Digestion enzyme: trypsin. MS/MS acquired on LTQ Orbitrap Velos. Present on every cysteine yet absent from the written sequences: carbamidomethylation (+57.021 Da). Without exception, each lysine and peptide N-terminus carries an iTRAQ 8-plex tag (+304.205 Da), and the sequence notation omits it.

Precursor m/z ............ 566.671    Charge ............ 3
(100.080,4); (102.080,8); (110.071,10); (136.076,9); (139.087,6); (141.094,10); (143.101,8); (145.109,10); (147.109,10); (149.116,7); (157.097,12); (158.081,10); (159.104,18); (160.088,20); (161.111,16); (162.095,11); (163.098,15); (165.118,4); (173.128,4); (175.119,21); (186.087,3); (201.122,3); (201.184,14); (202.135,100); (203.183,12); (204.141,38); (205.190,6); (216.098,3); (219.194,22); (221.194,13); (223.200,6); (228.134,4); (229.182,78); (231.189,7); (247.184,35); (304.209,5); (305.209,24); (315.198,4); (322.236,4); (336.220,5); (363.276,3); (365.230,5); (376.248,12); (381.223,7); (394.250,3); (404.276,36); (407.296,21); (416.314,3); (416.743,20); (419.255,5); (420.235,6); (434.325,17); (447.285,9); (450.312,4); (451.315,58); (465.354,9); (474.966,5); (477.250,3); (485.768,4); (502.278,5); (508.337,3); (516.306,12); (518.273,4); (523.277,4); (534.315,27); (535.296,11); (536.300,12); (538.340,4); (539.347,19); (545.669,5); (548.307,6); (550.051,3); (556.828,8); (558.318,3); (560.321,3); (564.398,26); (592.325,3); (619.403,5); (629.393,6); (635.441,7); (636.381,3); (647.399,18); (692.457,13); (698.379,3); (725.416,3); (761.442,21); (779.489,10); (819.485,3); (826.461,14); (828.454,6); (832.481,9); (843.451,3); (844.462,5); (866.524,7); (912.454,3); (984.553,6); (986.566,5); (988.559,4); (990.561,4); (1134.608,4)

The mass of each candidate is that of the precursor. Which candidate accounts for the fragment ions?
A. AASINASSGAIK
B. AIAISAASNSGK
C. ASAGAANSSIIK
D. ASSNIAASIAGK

Result: A, AASINASSGAIK. Series b and y, matched ions: 13 for A, 3 for B, 5 for C and 5 for D.

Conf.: confident, 99%
Fragment assignments:
mz,ion
451.32,y1
564.40,y2
635.44,y3
692.46,y4
779.49,y5
866.52,y6
376.25,b1
447.29,b2
534.32,b3
647.40,b4
761.44,b5
832.48,b6
1134.61,b10
516.31,b3-H2O
629.39,b4-H2O
619.40,a4
216.10,int(SGA)
305.21,intact tag